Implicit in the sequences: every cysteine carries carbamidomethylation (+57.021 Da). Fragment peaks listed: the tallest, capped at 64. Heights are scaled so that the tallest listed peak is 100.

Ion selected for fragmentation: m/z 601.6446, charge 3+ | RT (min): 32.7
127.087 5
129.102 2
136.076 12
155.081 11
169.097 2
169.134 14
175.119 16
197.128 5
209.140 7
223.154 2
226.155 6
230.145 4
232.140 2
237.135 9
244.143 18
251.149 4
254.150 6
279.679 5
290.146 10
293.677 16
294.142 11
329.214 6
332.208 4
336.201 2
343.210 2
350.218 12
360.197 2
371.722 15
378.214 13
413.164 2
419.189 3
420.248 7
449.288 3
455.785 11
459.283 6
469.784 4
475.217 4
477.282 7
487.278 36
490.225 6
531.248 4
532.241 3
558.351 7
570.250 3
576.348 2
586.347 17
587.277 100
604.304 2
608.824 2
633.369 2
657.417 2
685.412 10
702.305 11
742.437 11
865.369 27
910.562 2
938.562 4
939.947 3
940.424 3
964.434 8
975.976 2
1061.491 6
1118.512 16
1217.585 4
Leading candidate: HVIHVVGPVYDPAEDR 0.99
Modified residues: none
Molecular formula: C81H123N23O24
Matched intensity: 87%
Cleavages seen: 14 of 15
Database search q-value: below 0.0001
Observed mass: 1801.912 Da
Explained peaks: 175.119 = y1, 290.146 = y2, 419.189 = y3, 490.225 = y4, 587.277 = y5, 294.142 = y5²⁺, 702.305 = y6, 865.369 = y7, 964.434 = y8, 1061.491 = y9, 531.248 = y9²⁺, 1118.512 = y10, 1217.585 = y11, 237.135 = b2, 350.218 = b3, 487.278 = b4, 244.143 = b4²⁺, 586.347 = b5, 293.677 = b5²⁺, 685.412 = b6, 343.210 = b6²⁺, 742.437 = b7, 371.722 = b7²⁺, 420.248 = b8²⁺, 938.562 = b9, 469.784 = b9²⁺, 608.824 = b11²⁺, 570.250 = y5-NH3, 332.208 = b3-H2O, 209.140 = a2, 459.283 = a4, 558.351 = a5, 657.417 = a6, 910.562 = a9, 127.087 = internal GP-CO, 155.081 = internal GP, 169.097 = internal PA, 169.134 = internal PV-CO, 197.128 = internal PV, 223.154 = internal IH-CO, 251.149 = internal IH, 254.150 = internal VGP, 336.201 = internal HVV, 413.164 = internal DPAE, 449.288 = internal VIHV, 475.217 = internal PVYD, 136.076 = imm Y

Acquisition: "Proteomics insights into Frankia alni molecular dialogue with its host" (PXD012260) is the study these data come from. Sampled organism(s): Frankia alni ACN14a. Digestion enzyme: trypsin. Spectra were acquired on Q Exactive.